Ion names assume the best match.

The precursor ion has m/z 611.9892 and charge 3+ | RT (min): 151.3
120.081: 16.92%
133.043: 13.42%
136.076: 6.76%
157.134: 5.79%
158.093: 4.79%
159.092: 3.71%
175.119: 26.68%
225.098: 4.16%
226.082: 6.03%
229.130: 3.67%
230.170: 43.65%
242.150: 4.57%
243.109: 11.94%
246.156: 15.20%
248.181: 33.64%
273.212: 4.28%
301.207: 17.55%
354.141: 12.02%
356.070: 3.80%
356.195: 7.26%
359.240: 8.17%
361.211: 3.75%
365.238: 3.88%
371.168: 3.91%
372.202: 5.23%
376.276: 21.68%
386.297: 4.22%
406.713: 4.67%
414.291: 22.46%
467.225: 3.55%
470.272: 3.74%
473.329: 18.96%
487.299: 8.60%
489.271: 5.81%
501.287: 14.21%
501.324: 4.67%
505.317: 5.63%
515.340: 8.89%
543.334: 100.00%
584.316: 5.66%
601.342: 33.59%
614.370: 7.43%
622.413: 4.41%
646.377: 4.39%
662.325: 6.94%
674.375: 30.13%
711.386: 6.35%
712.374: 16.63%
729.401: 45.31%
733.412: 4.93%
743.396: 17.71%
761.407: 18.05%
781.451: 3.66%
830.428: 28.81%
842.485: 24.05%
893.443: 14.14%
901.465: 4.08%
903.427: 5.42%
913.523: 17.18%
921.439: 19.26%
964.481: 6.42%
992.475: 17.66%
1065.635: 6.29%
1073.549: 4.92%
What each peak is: y1 +R 175.119, y2 +A 246.156, y3 +L 359.240, y4 +Q 487.299, y5 +N 601.342, y6 +Q 729.401, y7 +I 842.485, y8 +A 913.523, y9 +C[Carbamidomethyl] 1073.549, b1 +[TMT6plex]-A 301.207, b2 +L 414.291, b3 +E 543.334, b4 +M 674.375, b5 +S 761.407, b6 +C[Carbamidomethyl] 921.439, b7 +A 992.475, y1-NH3 158.093, y2-NH3 229.130, y4-NH3 470.272, y5-NH3 584.316, y6-NH3 712.374, b5-H2O 743.396, b6-H2O 903.427, a1 273.212, a2 386.297, a3 515.340, a4 646.377, a5 733.412, a6 893.443, a7 964.481, internal-IQ 242.150, internal-QN 243.109, internal-IQN 356.195, internal-QNQ 371.168, imm C(cam) 133.043, intact tag 230.170
Ranked matches: {"[TMT6plex]-ALEMSC[Carbamidomethyl]AIQNQLAR": "secure, 99%"}
Chemical formula: C73[13C]4H133N22[15N]O24S2 | Monoisotopic mass: 1832.9440 Da | Intensity explained: 70% | Backbone bonds with an ion: 13 of 13 | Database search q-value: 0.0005 | Observed mass: 1832.946 Da | Order not shown by the fragments: none

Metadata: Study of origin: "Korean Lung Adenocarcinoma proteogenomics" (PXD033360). Species: Homo sapiens. Experimental condition: material: lung tissue; clinical group: never-smoker lung adenocarcinoma without EGFR or ALK alteration; extract: tryptic peptides, high-pH reversed-phase fraction, global proteome; fraction: 7. The protease used was trypsin. For these measurements the instrument was Q Exactive and fragmentation was done by HCD.